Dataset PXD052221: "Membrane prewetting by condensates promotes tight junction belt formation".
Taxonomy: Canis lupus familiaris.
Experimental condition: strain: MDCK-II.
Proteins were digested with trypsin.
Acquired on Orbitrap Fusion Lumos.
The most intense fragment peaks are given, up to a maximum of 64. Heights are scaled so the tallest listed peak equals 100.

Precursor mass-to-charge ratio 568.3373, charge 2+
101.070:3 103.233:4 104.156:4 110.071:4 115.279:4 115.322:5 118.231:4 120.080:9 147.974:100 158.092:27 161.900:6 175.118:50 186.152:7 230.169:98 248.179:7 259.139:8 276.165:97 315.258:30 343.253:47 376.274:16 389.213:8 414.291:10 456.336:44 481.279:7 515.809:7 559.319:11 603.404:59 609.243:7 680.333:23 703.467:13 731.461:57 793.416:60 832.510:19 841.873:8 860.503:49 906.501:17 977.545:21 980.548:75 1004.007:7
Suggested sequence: [+229.1629]-ILFQETR
Confidence: near certain, 98%
Modifications: a TMT 6/10/11-plex tag on the N-terminus; Monoisotopic mass: 1134.6600 Da; Bonds covered: 6 of 6; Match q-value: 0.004; Source protein: Serine/threonine-protein kinase TAO3 (TAOK3, A0A8C0SX07); Location: 311-317; Organism: Canis lupus; Neutral mass: 1134.660 Da
Peak labels: y1 = 175.118, y2 = 276.165, y5 = 680.333, y6 = 793.416, b1 = 343.253, b2 = 456.336, b3 = 603.404, b4 = 731.461, b5 = 860.503, y1-NH3 = 158.092, y2-NH3 = 259.139, a1 = 315.258, a4 = 703.467, a5 = 832.510, int LFQ = 389.213, immonium Q = 101.070, immonium F = 120.080, whole tag = 230.169